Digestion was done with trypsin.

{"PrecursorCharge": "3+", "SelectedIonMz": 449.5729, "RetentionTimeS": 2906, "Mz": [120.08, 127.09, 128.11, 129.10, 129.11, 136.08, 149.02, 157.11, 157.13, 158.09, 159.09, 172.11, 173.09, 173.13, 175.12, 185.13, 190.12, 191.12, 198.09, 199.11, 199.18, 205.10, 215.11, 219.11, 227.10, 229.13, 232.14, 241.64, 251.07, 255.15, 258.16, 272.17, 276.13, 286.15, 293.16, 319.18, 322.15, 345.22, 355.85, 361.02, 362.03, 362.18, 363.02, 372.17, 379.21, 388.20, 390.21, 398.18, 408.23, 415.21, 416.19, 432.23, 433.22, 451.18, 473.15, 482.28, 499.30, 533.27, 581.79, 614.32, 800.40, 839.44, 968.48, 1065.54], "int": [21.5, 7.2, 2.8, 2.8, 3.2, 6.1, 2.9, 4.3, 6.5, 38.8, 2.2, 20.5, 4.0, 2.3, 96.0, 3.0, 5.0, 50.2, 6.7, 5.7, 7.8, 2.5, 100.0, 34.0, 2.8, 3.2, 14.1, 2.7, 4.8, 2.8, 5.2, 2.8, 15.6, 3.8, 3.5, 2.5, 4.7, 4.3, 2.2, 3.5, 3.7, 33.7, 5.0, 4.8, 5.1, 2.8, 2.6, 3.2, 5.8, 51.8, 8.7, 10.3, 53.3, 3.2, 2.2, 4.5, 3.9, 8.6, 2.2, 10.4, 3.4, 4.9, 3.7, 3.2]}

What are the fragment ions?
175.12: y_1
345.22: y_3
482.28: y_4
241.64: y_4++
839.44: y_7
968.48: y_8
1065.54: y_9
533.27: y_9++
355.85: y_9+++
581.79: y_10++
388.20: y_10+++
185.13: b_2
157.11: y_1-H2O
158.09: y_1-NH3
157.13: a_2
129.11: imm(R)

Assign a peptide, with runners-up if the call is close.
LAPPEDELHGLR (confidence 99%)